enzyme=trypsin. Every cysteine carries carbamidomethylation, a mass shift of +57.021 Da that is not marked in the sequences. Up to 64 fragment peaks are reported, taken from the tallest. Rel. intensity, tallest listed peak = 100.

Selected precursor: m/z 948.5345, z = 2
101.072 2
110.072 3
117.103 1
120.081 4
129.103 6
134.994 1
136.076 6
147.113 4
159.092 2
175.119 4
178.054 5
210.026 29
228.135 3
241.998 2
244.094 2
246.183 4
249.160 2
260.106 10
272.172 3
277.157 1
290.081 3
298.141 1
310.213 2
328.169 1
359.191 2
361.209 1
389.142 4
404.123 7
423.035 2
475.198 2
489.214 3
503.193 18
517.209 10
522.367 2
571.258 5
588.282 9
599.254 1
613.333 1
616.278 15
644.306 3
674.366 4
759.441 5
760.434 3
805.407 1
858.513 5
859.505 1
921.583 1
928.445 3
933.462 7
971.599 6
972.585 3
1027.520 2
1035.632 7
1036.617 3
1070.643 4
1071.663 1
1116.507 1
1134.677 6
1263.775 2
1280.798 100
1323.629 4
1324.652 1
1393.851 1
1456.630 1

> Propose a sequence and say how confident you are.
VCENIPIVLVGNKVDVK (near certain, 99%)

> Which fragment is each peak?
129.103 y1-H2O | 147.113 y1 | 228.135 int NI | 244.094 int EN | 246.183 y2 | 260.106 b2 | 290.081 int CE | 310.213 int PIV | 361.209 y3 | 389.142 b3 | 404.123 int CEN | 475.198 a4 | 503.193 b4 | 517.209 int CENI | 522.367 int PIVLV | 588.282 a5 | 599.254 b5-NH3 | 616.278 b5 | 759.441 y7 | 858.513 y8 | 971.599 y9 | 1070.643 y10 | 1263.775 y12-NH3 | 1280.798 y12

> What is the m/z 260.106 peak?
The peak at m/z 260.106 belongs to b2, i.e. the first 2 residues (VC), charge 1+.

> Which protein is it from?
GTP-binding nuclear protein (ACA1_260190, L8GF16), residues 108 to 124.

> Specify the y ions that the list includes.
y1, y2, y3, y7, y8, y9, y10 and y12.